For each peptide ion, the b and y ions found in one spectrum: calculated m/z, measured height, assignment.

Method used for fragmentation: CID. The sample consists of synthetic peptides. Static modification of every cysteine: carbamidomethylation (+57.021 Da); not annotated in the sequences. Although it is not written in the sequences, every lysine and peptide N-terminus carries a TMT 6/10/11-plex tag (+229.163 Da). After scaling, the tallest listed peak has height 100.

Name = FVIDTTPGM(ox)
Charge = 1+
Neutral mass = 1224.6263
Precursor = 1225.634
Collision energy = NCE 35
m/z & RA & annotation \\
906.513 & 100 & b6 \\
704.418 & 53 & b4 \\
805.466 & 23 & b5 \\
589.391 & 12 & b3 \\
476.307 & 10 & b2 \\
1060.588 & 9 & b8 \\
377.239 & 4 & b1 \\
1003.566 & 1 & b7 \\

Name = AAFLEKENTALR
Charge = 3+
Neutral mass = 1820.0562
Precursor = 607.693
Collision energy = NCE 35
m/z & RA & annotation \\
767.438 & 100 & b10++ \\
761.440 & 72 & b5 \\
530.819 & 58 & y7++ \\
624.374 & 54 & b7++ \\
823.980 & 52 & b11++ \\
559.852 & 22 & b6++ \\
731.919 & 22 & b9++ \\
574.331 & 20 & y5 \\
519.313 & 15 & b3 \\
230.648 & 13 & y4++ \\
632.397 & 13 & b4 \\
651.883 & 11 & y9++ \\
301.207 & 10 & b1 \\
372.244 & 10 & b2 \\
725.417 & 10 & y10++ \\
175.119 & 5 & y1 \\
703.373 & 5 & y6 \\
460.288 & 4 & y4 \\
359.240 & 3 & y3 \\
595.341 & 3 & y8++ \\
1060.631 & 2 & y7 \\
288.203 & 1 & y2 \\
1189.674 & 1 & y8 \\

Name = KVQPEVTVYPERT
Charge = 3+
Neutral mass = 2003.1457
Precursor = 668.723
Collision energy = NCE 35
m/z & RA & annotation \\
407.781 & 100 & b3++ \\
620.887 & 90 & b7++ \\
520.829 & 82 & b5++ \\
570.363 & 71 & b6++ \\
865.441 & 68 & y7 \\
1190.605 & 52 & y10 \\
814.555 & 31 & b3 \\
964.510 & 29 & y8 \\
502.262 & 27 & y4 \\
343.752 & 26 & b2++ \\
764.394 & 26 & y6 \\
751.953 & 24 & b9++ \\
587.428 & 18 & b1 \\
294.218 & 16 & b1++ \\
276.167 & 11 & y2 \\
670.421 & 11 & b8++ \\
686.497 & 10 & b2 \\
595.806 & 8 & y10++ \\
456.308 & 6 & b4++ \\
547.280 & 6 & y9++ \\
1040.651 & 5 & b5 \\
1093.552 & 5 & y9 \\
1318.664 & 5 & y11 \\
382.701 & 3 & y6++ \\
433.224 & 3 & y7++ \\
800.479 & 3 & b10++ \\
1139.719 & 3 & b6 \\
1417.732 & 3 & y12 \\
1339.835 & 2 & b8 \\

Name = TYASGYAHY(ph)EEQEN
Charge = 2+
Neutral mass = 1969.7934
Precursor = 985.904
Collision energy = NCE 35
m/z & RA & annotation \\
919.877 & 100 & b13++ \\
855.356 & 85 & b12++ \\
791.327 & 39 & b11++ \\
872.435 & 23 & b6 \\
943.472 & 21 & b7 \\
1080.531 & 19 & b8 \\
820.799 & 18 & y13++ \\
726.805 & 16 & b10++ \\
662.284 & 10 & b9++ \\
1452.603 & 8 & b10 \\
891.277 & 7 & y6 \\
1581.646 & 7 & b11 \\
709.372 & 6 & b5 \\
1323.561 & 6 & b9 \\
565.318 & 5 & b3 \\
652.350 & 5 & b4 \\
1028.336 & 5 & y7 \\
390.162 & 4 & y3 \\
540.769 & 4 & b8++ \\
331.218 & 3 & b1 \\
494.281 & 3 & b2 \\
631.722 & 3 & y9++ \\
660.232 & 3 & y10++ \\
703.748 & 3 & y11++ \\
739.267 & 3 & y12++ \\
1099.373 & 3 & y8 \\
1319.458 & 3 & y10 \\
1477.527 & 3 & y12 \\
514.672 & 2 & y7++ \\
550.190 & 2 & y8++ \\
648.247 & 2 & y5 \\
1262.436 & 2 & y9 \\
1406.490 & 2 & y11 \\
519.205 & 1 & y4 \\
1640.590 & 1 & y13 \\

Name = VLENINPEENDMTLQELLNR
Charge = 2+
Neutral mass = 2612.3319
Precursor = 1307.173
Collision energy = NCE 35
m/z & RA & annotation \\
1701.811 & 100 & y14 \\
912.535 & 98 & b6 \\
1117.603 & 89 & y9 \\
685.408 & 69 & b4 \\
798.492 & 54 & b5 \\
1815.854 & 45 & y15 \\
1496.743 & 43 & b11 \\
571.365 & 35 & b3 \\
1346.673 & 29 & y11 \\
1475.716 & 25 & y12 \\
1267.673 & 20 & b9 \\
885.515 & 17 & y7 \\
1138.631 & 16 & b8 \\
1232.630 & 16 & y10 \\
442.323 & 15 & b2 \\
986.563 & 15 & y8 \\
772.431 & 13 & y6 \\
515.330 & 11 & y4 \\
1928.938 & 11 & y16 \\
1381.716 & 9 & b10 \\
1604.758 & 8 & y13 \\
1627.783 & 8 & b12 \\
644.373 & 6 & y5 \\
1728.831 & 6 & b13 \\
1841.915 & 5 & b14 \\
1969.974 & 5 & b15 \\
1009.588 & 4 & b7 \\
402.246 & 2 & y3 \\
851.409 & 2 & y14++ \\
1086.516 & 2 & y18++ \\
1143.057 & 2 & y19++ \\
738.362 & 1 & y12++ \\
1021.994 & 1 & y17++ \\

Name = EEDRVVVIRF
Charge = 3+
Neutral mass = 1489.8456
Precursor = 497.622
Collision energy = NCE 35
m/z & RA & annotation \\
444.793 & 100 & y7++ \\
488.255 & 70 & b2 \\
603.282 & 57 & b3 \\
380.195 & 35 & b4++ \\
585.340 & 30 & b8++ \\
633.408 & 22 & y5 \\
732.477 & 22 & y6 \\
534.340 & 17 & y4 \\
359.213 & 13 & b1 \\
479.264 & 13 & b6++ \\
528.798 & 13 & b7++ \\
566.827 & 13 & y9++ \\
435.271 & 9 & y3 \\
502.306 & 4 & y8++ \\